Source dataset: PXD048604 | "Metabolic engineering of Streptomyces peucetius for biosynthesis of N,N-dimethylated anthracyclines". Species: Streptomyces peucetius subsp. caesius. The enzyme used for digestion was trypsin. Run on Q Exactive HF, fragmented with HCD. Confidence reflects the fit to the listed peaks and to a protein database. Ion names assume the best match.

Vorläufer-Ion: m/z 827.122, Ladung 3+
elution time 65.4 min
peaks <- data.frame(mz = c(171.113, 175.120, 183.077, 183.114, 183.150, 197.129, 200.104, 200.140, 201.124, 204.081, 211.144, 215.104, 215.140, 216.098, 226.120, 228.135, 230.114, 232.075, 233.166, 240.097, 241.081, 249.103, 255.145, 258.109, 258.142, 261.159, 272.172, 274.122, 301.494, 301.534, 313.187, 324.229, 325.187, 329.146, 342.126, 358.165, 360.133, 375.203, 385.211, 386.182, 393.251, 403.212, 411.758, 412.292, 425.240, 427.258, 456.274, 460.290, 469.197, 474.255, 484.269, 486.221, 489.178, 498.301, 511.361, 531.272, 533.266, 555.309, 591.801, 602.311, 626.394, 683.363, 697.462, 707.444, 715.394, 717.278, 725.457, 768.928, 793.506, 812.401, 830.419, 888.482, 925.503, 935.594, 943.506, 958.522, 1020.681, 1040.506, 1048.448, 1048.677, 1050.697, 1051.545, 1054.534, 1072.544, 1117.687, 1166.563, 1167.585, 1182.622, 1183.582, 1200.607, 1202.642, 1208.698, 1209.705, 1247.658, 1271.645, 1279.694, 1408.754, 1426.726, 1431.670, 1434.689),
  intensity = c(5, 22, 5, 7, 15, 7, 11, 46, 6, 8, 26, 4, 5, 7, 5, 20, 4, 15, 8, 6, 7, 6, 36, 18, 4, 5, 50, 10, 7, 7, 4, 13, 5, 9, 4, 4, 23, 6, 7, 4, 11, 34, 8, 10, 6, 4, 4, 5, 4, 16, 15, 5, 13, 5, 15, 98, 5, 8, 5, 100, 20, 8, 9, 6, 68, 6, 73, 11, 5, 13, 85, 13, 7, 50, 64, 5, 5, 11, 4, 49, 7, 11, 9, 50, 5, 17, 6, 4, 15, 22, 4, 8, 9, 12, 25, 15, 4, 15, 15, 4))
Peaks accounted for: 175.120 y1 +R | 272.172 y2 +P | 403.212 y3 +M | 474.255 y4 +A | 531.272 y5 +G | 602.311 y6 +A | 715.394 y7 +I | 830.419 y8 +D | 943.506 y9 +L | 1072.544 y10 +E | 1200.607 y11 +Q | 1271.645 y12 +A | 1431.670 y13 +C(+57.02) | 412.292 b4 | 511.361 b5 +V | 626.394 b6 +D | 725.457 b7 +V | 411.758 b8^2+ +P | 935.594 b9 +L | 1048.677 b10 +I | 1208.698 b11 +C(+57.02) | 768.928 b14^2+ +AQE | 255.145 y2-17 | 386.182 y3-17 | 812.401 y8-18 | 925.503 y9-18 | 1054.534 y10-18 | 1183.582 y11-17 | 591.801 y11-18^2+ | 707.444 b7-18 | 697.462 a7 | 1020.681 a10 | 171.113 LG internal | 183.150 PL-28 internal | 197.129 VP internal | 200.104 AQ internal | 204.081 C(+57.02)A-28 internal | 211.144 PL internal | 215.104 VD internal | 230.114 QE-28 internal | 232.075 C(+57.02)A internal | 240.097 QE-18 internal | 258.109 QE internal | 274.122 IC(+57.02) internal | 313.187 IAGA internal | 324.229 PLI internal | 329.146 AQE internal | 360.133 C(+57.02)AQ internal | 385.211 GIVD internal | 425.240 DVPL internal | 427.258 IVDV internal | 486.221 QELD internal | 489.178 C(+57.02)AQE internal | 1209.705 b11 isotope
Proposed sequence: KLGIVDVPLIC(+57.02)AQELDIAGAMPR
Confidence: confident
Modified residues: carbamidomethylation on C11
Chemical formula: C109H187N29O32S2
Calculated monoisotopic mass: 2478.3338 Da
Bonds covered: 19 of 22
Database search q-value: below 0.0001
Order not fixed by the main ion series: K1-I4